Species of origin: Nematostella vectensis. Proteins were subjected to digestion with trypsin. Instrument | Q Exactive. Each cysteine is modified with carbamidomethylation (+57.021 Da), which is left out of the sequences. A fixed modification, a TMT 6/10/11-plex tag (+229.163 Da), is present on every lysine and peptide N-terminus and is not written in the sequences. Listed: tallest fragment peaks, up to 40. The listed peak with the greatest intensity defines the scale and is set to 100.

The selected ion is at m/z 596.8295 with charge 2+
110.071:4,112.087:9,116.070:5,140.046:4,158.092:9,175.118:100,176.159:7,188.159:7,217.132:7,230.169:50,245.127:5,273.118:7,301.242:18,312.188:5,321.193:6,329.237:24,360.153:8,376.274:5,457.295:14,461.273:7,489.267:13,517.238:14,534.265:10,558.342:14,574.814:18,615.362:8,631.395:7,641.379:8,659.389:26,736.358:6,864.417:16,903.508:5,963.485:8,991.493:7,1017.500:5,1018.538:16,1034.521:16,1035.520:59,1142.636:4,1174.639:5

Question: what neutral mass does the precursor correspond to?
Neutral mass: 1191.644 Da; formula: (m/z − 1.00728) × 2.

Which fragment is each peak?
  175.118 y1 +R
  534.265 y4 +PFD
  736.358 y6 +TT
  864.417 y7 +Q
  329.237 b1 +V
  457.295 b2 +Q
  558.342 b3 +T
  659.389 b4 +T
  903.508 b6 +PF
  1018.538 b7 +D
  158.092 y1-NH3
  273.118 y2-NH3
  517.238 y4-NH3
  641.379 b4-H2O
  301.242 a1
  631.395 a4
  217.132 int. PF-CO
  245.127 int. PF
  360.153 int. PFD
  112.087 imm. R-NH3
  230.169 cleaved tag

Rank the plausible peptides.
VQTTPFDR
P(correct): 99%

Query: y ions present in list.
y1, y4, y6 and y7.